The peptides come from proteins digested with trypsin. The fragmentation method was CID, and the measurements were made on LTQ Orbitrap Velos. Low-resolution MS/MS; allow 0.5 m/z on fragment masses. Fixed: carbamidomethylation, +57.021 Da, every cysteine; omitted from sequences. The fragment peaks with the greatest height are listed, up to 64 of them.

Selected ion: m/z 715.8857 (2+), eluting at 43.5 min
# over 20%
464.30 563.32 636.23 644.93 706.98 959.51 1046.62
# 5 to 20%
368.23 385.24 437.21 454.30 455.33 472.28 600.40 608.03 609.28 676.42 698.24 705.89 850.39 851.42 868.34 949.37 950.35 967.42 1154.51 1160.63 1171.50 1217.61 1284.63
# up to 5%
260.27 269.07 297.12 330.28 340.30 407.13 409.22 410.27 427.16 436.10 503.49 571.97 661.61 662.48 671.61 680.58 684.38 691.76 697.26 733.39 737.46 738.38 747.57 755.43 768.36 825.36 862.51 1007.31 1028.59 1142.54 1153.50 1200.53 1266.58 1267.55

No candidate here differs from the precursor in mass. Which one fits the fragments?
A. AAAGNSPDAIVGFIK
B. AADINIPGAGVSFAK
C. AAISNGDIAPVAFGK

(A)

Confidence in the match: 0.99
Assignments: {"y9": 959.51, "precursor-18^2": 706.98, "y13^2": 644.93, "y10": 1046.62, "y4": 464.30, "y5": 563.32, "b11": 967.42, "b6-18": 454.30, "b13": 1171.50, "b6": 472.28, "b10-17": 851.42, "y12-18^2": 600.40, "y12": 1217.61, "y6": 676.42, "y11": 1160.63, "y12^2": 609.28, "b11-17": 950.35, "b10": 868.34, "b11-18": 949.37, "b5": 385.24, "b10-18": 850.39, "b13-17": 1154.51, "b14": 1284.63, "b5-17": 368.23, "b14-18": 1266.58, "y2": 260.27, "y7": 747.57, "b8": 684.38, "b9-17": 738.38, "y12-17": 1200.53, "y10-18": 1028.59, "y11-18": 1142.54, "y8": 862.51, "b13-18": 1153.50, "y3": 407.13, "b9": 755.43}